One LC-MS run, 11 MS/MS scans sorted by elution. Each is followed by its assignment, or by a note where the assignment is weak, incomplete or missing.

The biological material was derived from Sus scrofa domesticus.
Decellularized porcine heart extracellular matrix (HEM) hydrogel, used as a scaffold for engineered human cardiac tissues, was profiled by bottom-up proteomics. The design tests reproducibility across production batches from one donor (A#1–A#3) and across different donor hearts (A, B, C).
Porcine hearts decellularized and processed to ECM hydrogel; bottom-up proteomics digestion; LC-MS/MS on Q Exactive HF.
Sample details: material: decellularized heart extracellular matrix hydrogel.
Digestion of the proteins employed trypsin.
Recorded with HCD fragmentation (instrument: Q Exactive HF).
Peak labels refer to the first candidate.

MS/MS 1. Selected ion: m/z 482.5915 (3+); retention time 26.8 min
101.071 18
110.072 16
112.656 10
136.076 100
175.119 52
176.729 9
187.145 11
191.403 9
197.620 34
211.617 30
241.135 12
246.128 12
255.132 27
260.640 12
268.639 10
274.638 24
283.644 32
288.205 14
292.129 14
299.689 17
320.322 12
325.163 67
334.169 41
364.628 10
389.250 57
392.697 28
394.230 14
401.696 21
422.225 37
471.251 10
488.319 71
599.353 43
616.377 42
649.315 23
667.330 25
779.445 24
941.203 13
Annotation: 101.071 imm Q, 110.072 imm H, 136.076 imm Y, 175.119 y1, 211.617 b3^2+, 246.128 b4-18^2+, 255.132 b4^2+, 274.638 b5-18^2+, 283.644 b5^2+, 288.205 y2, 292.129 YQ internal, 299.689 y5-18^2+, 325.163 b6-18^2+, 334.169 b6^2+, 389.250 y3, 394.230 a3, 422.225 b3, 488.319 y4, 599.353 y5-17, 616.377 y5, 649.315 b6-18, 667.330 b6, 779.445 y6
Possible peptides:
1. [Carbamidomethyl]-RAHSGTYQVTLR (fair)
2. RAH[Carbamidomethyl]SGTYQVTLR (speculative)
The doubt is over which residue is modified.
Neutral mass: 1444.753 Da

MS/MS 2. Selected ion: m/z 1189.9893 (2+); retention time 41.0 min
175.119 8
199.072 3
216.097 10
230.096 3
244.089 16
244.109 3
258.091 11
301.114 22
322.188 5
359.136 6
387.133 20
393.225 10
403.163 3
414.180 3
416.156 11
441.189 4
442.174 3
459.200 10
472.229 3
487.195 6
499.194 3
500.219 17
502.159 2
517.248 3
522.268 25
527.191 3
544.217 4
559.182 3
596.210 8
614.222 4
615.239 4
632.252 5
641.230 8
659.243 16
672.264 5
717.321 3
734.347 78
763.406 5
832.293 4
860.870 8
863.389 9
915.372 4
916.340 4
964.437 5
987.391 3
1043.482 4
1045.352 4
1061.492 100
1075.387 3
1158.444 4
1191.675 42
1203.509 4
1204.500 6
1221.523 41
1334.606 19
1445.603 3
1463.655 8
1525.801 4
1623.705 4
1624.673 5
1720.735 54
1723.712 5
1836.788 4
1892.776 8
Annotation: 175.119 y1, 216.097 a2, 230.096 PC[Carbamidomethyl]-28 internal, 244.109 GW internal, 258.091 PC[Carbamidomethyl] internal, 301.114 b3, 322.188 y2, 359.136 WGD internal, 387.133 PC[Carbamidomethyl]E internal, 393.225 y3, 403.163 C[Carbamidomethyl]EL internal, 416.156 GWGD internal, 459.200 a4, 487.195 b4, 500.219 PC[Carbamidomethyl]EL internal, 502.159 DPC[Carbamidomethyl]E internal, 522.268 y4, 544.217 b5, 641.230 b6-18, 659.243 b6, 717.321 y6-17, 734.347 y6, 860.870 y14^2+, 863.389 y7, 964.437 y8, 1043.482 y9-18, 1061.492 y9, 1158.444 b10, 1203.509 y10-18, 1204.500 y10-17, 1221.523 y10, 1334.606 y11, 1463.655 y12, 1720.735 y14, 1892.776 y16
Possible peptides:
1. [Carbamidomethyl]-GEGWGDPC[Carbamidomethyl]ELC[Carbamidomethyl]PTEPDEAFR (fair)
Neutral mass: 2377.964 Da

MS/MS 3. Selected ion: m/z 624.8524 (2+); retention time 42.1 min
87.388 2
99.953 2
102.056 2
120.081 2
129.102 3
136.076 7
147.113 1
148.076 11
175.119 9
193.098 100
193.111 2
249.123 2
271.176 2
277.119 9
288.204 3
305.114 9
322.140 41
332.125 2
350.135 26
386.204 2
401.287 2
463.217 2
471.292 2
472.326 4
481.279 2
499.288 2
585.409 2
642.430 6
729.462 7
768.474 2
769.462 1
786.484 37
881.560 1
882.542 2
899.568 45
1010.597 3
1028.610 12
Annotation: 102.056 imm E, 136.076 imm Y, 175.119 y1, 193.098 a1, 271.176 y2-17, 288.204 y2, 322.140 a2, 332.125 b2-18, 350.135 b2, 401.287 y3, 463.217 b3, 472.326 y4, 585.409 y5, 642.430 y6, 729.462 y7, 768.474 y8-18, 769.462 y8-17, 786.484 y8, 881.560 y9-18, 882.542 y9-17, 899.568 y9, 1010.597 y10-18, 1028.610 y10
Possible peptides:
1. [Carbamidomethyl]-YELGSGLAILR (fair)
Neutral mass: 1247.690 Da

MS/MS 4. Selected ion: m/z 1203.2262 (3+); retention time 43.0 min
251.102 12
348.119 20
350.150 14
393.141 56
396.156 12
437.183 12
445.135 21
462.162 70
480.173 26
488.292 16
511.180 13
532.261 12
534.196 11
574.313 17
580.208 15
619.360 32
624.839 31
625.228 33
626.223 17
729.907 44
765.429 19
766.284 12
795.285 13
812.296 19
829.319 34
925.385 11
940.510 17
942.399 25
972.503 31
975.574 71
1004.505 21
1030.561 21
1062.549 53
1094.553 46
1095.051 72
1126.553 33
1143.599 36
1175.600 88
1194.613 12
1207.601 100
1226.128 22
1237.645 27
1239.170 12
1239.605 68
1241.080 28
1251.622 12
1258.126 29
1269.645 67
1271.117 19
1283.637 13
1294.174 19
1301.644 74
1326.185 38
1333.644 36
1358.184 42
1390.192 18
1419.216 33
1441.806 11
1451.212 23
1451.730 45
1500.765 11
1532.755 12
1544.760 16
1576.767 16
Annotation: 393.141 b3, 437.183 SYW internal, 462.162 b4-18, 480.173 b4, 488.292 y8^2+, 574.313 y10^2+, 619.360 y5, 624.839 y11^2+, 625.228 b5-18, 729.907 y13^2+, 765.429 y14^2+, 812.296 b6-17, 829.319 b6, 925.385 b7-17, 942.399 b7, 972.503 y18-64^2+, 975.574 y8, 1004.505 y18^2+, 1094.553 y20-64^2+, 1095.051 y20-64^2+ iso1, 1126.553 y20^2+, 1207.601 y22-64^2+, 1239.605 y22^2+, 1301.644 y24-64^2+, 1333.644 y24^2+, 1358.184 y25-64^2+, 1390.192 y25^2+, 1441.806 y13-17
Possible peptides:
1. NDYSYWLSTPEPM[Oxidation]PM[Oxidation]SM[Oxidation]APITGDSIRPFISR (speculative)
2. NDYSYWLSTPEPM[Oxidation]P[Oxidation]M[Oxidation]SMAPITGDSIRPFISR (speculative)
3. NDYSYWLSTPEP[Oxidation]MPM[Oxidation]SM[Oxidation]APITGDSIRPFISR (speculative)
4. NDYSYWLSTPEP[Oxidation]MP[Oxidation]M[Oxidation]SMAPITGDSIRPFISR (speculative)
The doubt is over which residue is modified.
Neutral mass: 3606.657 Da

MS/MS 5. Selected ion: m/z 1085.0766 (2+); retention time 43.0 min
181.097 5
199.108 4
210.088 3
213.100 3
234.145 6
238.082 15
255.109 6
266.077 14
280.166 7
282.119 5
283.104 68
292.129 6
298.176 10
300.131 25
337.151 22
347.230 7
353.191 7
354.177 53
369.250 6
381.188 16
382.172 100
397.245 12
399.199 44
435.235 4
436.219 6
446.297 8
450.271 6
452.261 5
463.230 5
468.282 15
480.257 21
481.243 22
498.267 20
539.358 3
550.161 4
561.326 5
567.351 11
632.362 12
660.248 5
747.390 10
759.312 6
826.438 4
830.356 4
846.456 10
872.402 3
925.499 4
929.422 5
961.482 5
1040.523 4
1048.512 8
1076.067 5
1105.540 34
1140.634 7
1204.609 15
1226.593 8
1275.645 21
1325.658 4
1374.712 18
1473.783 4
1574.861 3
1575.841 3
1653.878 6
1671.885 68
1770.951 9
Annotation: 181.097 PT-18 internal, 199.108 PT internal, 234.145 y2, 280.166 VPT-18 internal, 282.119 b2-18, 283.104 b2-17, 298.176 VPT internal, 300.131 b2, 347.230 y3, 369.250 VVAV internal, 381.188 b3-18, 382.172 b3-17, 397.245 VVPT internal, 399.199 b3, 446.297 y4, 468.282 PTVVA internal, 480.257 b4-18, 481.243 b4-17, 498.267 b4, 561.326 y5, 567.351 PTVVAV internal, 632.362 y6, 747.390 y7, 846.456 y8, 961.482 y9, 1048.512 y10, 1076.067 prec-18^2+, 1105.540 y11, 1204.609 y12, 1275.645 y13, 1374.712 y14, 1473.783 y15, 1653.878 y17-18, 1671.885 y17, 1770.951 y18
Possible peptides:
1. [Carbamidomethyl]-QNVVPTVVAVGSDVDADVLSK (fair)
Neutral mass: 2168.139 Da

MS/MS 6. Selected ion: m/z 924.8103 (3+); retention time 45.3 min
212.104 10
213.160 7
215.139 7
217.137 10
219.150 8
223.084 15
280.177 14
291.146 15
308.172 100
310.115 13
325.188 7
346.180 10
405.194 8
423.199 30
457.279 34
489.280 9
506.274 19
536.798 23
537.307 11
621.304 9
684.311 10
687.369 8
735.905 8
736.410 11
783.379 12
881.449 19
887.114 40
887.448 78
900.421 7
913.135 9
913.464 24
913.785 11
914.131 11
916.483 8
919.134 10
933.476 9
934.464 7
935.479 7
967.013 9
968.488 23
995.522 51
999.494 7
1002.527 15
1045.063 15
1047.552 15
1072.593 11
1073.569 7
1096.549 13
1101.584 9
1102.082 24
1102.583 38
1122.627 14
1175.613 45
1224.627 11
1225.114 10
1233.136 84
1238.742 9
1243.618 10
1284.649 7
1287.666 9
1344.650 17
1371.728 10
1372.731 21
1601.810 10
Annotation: 212.104 b3^2+, 213.160 VL internal, 280.177 a2, 308.172 b2, 310.115 H[Carbamidomethyl]D internal, 423.199 b3, 489.280 y4, 536.798 y9^2+, 684.311 b5, 735.905 y13^2+, 736.410 y13^2+ iso1, 783.379 b6, 887.114 y23^3+, 887.448 y23^3+ iso1, 916.483 y8, 919.134 prec-17^3+, 967.013 y17^2+, 995.522 y18^2+, 1045.063 y19^2+, 1072.593 y9, 1102.082 y20^2+, 1102.583 y20^2+ iso1, 1175.613 y21^2+, 1233.136 y22^2+
Possible peptides:
1. LH[Carbamidomethyl]DFNVGGYIEAVLDRNLAENISR (speculative)
2. [Carbamidomethyl]-LHDFNVGGYIEAVLDRNLAENISR (speculative)
The doubt is over which residue is modified.
Neutral mass: 2771.409 Da

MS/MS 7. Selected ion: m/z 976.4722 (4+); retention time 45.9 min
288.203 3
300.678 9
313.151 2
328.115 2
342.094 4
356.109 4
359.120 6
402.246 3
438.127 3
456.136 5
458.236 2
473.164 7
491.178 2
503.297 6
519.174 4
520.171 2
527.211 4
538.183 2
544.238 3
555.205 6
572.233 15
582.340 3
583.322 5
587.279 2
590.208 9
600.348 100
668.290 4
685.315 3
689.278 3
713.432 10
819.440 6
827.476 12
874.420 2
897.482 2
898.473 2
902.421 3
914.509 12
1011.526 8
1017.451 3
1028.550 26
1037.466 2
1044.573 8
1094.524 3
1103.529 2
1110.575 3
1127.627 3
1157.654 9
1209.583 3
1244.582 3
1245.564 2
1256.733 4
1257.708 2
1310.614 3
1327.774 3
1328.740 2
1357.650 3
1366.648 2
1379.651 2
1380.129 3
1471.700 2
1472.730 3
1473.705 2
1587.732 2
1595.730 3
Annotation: nothing assigned
Possible peptides: no confident match
Neutral mass: 3901.860 Da

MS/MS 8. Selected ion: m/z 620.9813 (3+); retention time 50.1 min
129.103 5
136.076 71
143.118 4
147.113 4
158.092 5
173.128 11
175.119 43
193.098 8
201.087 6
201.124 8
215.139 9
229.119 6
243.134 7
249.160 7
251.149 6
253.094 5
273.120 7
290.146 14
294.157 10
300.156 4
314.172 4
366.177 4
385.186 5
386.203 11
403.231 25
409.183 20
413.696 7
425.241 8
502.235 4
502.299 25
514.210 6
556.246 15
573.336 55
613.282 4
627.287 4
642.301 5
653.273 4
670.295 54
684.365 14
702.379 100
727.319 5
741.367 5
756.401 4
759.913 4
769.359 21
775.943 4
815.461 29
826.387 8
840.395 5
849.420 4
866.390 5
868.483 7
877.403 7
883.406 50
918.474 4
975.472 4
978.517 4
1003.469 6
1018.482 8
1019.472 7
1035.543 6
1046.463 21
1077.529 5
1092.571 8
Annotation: 129.103 a1, 136.076 imm Y, 158.092 y1-17, 175.119 y1, 201.087 EA internal, 201.124 LD-28 internal, 215.139 IE-28 internal, 229.119 LD internal, 243.134 IE internal, 253.094 HD internal, 273.120 y2-17, 290.146 y2, 294.157 b2, 300.156 EAV internal, 314.172 IEA internal, 385.186 b6^2+, 386.203 y3-17, 403.231 y3, 409.183 b3, 413.696 b7^2+, 502.299 y4, 556.246 b4, 573.336 y5, 642.301 a5, 653.273 b5-17, 670.295 b5, 684.365 y6-18, 702.379 y6, 741.367 a6, 769.359 b6, 815.461 y7, 826.387 b7, 883.406 b8, 978.517 y8, 1018.482 a9, 1035.543 y9, 1046.463 b9, 1092.571 y10
Possible peptides:
1. [Carbamyl]-LHDFNVGGYIEAVLDR (good)
Modified residues: carbamylation on the N-terminus
Formula: C83H125N23O26
Mass error: +2.9 ppm
Neutral mass: 1859.922 Da

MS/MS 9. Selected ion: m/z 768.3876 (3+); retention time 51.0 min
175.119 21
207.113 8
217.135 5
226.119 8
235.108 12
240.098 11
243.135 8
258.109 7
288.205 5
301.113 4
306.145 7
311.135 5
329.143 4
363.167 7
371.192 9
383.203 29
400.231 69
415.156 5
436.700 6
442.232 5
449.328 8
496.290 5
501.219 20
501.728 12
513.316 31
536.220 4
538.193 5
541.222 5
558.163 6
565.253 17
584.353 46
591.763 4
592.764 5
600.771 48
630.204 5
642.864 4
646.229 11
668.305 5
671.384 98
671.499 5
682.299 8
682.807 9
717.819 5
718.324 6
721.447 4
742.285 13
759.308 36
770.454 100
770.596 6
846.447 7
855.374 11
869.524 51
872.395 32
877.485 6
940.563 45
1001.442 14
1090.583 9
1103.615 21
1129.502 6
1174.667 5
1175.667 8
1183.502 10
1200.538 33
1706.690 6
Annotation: 175.119 y1, 207.113 AY-28 internal, 226.119 PQ internal, 235.108 AY internal, 240.098 EQ-18 internal, 243.135 LE internal, 258.109 EQ internal, 301.113 b3, 306.145 AYA internal, 363.167 QAY internal, 371.192 LEQ internal, 383.203 y3-17, 400.231 y3, 415.156 b4, 442.232 LEQA internal, 496.290 y4-17, 513.316 y4, 558.163 b5-17, 584.353 y5, 642.864 y12-18^2+, 646.229 b6, 671.384 y6, 742.285 b7-17, 759.308 b7, 770.454 y7, 855.374 b8-17, 869.524 y8, 872.395 b8, 940.563 y9, 1001.442 b9, 1103.615 y10, 1129.502 b10, 1174.667 y11, 1183.502 b11-17, 1200.538 b11
Possible peptides:
1. N[Deamidated]GQNC[Carbamidomethyl]ALLEQAYAVVSALPQR (fair)
2. NGQ[Deamidated]NC[Carbamidomethyl]ALLEQAYAVVSALPQR (speculative)
The doubt is over which residue is modified.
Neutral mass: 2302.141 Da

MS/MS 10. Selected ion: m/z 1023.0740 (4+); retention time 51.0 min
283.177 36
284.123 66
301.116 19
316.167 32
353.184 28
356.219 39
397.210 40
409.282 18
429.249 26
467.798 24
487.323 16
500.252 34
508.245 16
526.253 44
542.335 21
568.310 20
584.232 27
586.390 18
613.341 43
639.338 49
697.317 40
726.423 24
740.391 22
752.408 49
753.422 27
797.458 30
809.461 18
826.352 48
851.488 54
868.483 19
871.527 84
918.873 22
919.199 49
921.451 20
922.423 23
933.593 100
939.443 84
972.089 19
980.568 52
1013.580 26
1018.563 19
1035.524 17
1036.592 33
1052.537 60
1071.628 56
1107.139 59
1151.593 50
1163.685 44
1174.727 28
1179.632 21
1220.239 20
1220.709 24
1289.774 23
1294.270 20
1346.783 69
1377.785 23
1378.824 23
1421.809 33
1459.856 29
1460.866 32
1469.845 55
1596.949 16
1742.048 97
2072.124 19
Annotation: 283.177 PK[Carbamidomethyl] internal, 284.123 ADP internal, 301.116 b3, 316.167 PAF internal, 353.184 PSPA internal, 356.219 LEL internal, 397.210 PGEL internal, 429.249 PAFI internal, 487.323 y4, 500.252 PSPAF internal, 526.253 PGELE internal, 542.335 PAFIL internal, 568.310 PK[Carbamidomethyl]IGD internal, 584.232 b6, 586.390 y5, 639.338 PGELEL internal, 697.317 b7, 826.352 b8, 871.527 y15^2+, 918.873 y25^3+, 919.199 y25^3+ iso1, 922.423 b9-17, 933.593 y8, 939.443 b9, 1018.563 prec-18^4+, 1052.537 b10, 1071.628 y19^2+, 1107.139 y20^2+, 1151.593 b11, 1163.685 y21^2+, 1174.727 y10, 1220.239 y22^2+, 1289.774 y11, 1346.783 y12, 1377.785 y25^2+, 1459.856 y13, 1460.866 y13 iso1, 1469.845 y27^2+, 1742.048 y15
Possible peptides:
1. NADPGELELIVPSPAFILAAESLPK[Carbamidomethyl]IGDLQPHIVNLLK (fair)
Neutral mass: 4088.267 Da

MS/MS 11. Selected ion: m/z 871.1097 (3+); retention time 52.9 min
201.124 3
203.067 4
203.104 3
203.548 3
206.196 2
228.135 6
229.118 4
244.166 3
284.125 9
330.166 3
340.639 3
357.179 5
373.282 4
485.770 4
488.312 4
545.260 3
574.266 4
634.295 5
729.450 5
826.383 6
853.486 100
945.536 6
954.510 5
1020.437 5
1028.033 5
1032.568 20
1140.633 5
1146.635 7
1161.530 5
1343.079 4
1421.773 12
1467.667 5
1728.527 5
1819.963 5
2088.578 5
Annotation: 284.125 b3-17, 357.179 DLQ internal, 373.282 y3, 488.312 y4, 729.450 y6, 945.536 y8, 954.510 y16^2+, 1028.033 y17^2+, 1032.568 y9, 1421.773 y12
Possible peptides:
1. NSVQQFYSHVFQ[Deamidated]ISTDLQDLIK (tentative)
2. N[Deamidated]SVQQFYSHVFQISTDLQDLIK (speculative)
The doubt is over which residue is modified.
Neutral mass: 2610.307 Da